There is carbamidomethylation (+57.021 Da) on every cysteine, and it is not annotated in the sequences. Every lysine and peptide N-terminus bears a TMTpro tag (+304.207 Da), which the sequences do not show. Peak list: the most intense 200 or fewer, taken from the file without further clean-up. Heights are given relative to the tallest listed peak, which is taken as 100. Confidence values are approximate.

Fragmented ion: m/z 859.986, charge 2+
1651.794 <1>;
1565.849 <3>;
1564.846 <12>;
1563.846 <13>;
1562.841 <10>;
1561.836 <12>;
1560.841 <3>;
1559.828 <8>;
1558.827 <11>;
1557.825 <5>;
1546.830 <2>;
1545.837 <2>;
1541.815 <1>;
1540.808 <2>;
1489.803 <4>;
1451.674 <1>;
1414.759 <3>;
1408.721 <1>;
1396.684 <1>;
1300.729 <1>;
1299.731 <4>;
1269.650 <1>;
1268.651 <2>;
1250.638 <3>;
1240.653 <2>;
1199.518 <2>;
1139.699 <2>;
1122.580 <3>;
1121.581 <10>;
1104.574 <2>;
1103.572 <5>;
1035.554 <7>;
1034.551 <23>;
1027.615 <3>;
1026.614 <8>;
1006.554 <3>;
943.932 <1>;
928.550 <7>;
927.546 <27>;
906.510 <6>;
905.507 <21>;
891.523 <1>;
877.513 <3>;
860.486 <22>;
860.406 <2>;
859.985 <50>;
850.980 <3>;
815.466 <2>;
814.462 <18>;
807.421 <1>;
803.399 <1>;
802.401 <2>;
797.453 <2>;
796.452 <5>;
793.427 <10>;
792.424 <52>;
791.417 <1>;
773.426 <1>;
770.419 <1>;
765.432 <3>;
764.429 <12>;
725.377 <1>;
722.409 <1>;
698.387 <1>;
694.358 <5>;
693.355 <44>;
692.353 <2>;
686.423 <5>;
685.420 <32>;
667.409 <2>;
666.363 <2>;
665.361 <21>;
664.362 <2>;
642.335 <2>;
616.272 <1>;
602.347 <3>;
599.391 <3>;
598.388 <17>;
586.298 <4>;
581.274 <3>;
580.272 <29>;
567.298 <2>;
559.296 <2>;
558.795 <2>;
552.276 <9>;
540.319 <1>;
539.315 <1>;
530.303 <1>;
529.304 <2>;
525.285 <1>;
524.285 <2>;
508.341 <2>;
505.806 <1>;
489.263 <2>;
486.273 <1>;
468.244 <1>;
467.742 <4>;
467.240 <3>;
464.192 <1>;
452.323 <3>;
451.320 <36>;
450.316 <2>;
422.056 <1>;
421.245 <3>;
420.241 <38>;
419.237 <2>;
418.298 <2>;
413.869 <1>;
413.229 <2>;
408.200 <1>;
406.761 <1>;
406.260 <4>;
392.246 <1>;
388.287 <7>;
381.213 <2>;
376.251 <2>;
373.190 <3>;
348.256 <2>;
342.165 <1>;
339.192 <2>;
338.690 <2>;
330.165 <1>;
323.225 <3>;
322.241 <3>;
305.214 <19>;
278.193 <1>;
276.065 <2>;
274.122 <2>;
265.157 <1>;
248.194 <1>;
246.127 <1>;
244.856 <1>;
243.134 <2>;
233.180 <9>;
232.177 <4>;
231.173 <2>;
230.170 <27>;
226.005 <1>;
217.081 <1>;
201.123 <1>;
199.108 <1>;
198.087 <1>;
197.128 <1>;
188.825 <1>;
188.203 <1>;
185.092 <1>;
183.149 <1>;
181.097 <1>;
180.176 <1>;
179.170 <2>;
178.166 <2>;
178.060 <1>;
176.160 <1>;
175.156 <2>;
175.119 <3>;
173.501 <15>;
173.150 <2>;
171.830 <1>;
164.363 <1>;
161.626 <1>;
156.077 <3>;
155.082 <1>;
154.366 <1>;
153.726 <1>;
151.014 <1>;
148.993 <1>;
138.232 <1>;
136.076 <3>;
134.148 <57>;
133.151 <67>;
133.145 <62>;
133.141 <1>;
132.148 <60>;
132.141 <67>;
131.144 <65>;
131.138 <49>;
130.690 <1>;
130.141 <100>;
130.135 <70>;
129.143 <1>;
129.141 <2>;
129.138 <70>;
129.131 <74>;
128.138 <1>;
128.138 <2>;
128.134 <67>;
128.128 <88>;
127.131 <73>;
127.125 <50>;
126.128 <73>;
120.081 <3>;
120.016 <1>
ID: DCLVLESFK, probability 99%
Modifications: only the fixed ones
Chemical formula: C65[13C]14H129N13[15N]4O22S
Calculated mass: 1717.9570 Da
Matched intensity: 85%
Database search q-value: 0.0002
Protein's organism: Rattus norvegicus
Neutral mass: 1717.957 Da
Fragment assignments:
120.081 → immonium F
126.128 → reporter
127.125 → reporter
127.131 → reporter
128.128 → reporter
128.134 → reporter
128.138 → reporter
128.138 → reporter
129.131 → reporter
129.138 → reporter
129.141 → reporter
129.143 → reporter
130.135 → reporter
130.141 → reporter
131.138 → reporter
131.144 → reporter
132.141 → reporter
132.148 → reporter
133.141 → reporter
133.145 → reporter
133.151 → reporter
134.148 → reporter
217.081 → int ES
243.134 → int LE
246.127 → int CL-CO
274.122 → int CL
305.214 → cleaved tag
330.165 → int LES
373.190 → int CLV
392.246 → a1
420.241 → b1
421.245 → b1 iso1
451.320 → y1
452.323 → y1 iso1
486.273 → int CLVL
552.276 → a2
580.272 → b2
581.274 → b2 iso1
598.388 → y2
599.391 → y2 iso1
665.361 → a3
666.363 → a3 iso1
667.409 → y3-H2O
685.420 → y3
686.423 → y3 iso1
693.355 → b3
694.358 → b3 iso1
764.429 → a4
765.432 → a4 iso1
792.424 → b4
793.427 → b4 iso1
796.452 → y4-H2O
797.453 → y4-H2O iso1
814.462 → y4
815.466 → y4 iso1
850.980 → p-H2O^2
859.985 → p^2
860.486 → p^2 iso1
877.513 → a5
905.507 → b5
906.510 → b5 iso1
927.546 → y5
928.550 → y5 iso1
1006.554 → a6
1026.614 → y6
1027.615 → y6 iso1
1034.551 → b6
1035.554 → b6 iso1
1103.572 → b7-H2O
1104.574 → b7-H2O iso1
1121.581 → b7
1122.580 → b7 iso1
1139.699 → y7
1240.653 → a8
1250.638 → b8-H2O
1268.651 → b8
1269.650 → b8 iso1
1299.731 → y8
1300.729 → y8 iso1

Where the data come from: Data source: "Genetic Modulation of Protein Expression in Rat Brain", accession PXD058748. Organism of origin: Rattus norvegicus. Sample conditions: material: whole brain. Protease used: trypsin. Setup: Orbitrap Fusion, HCD.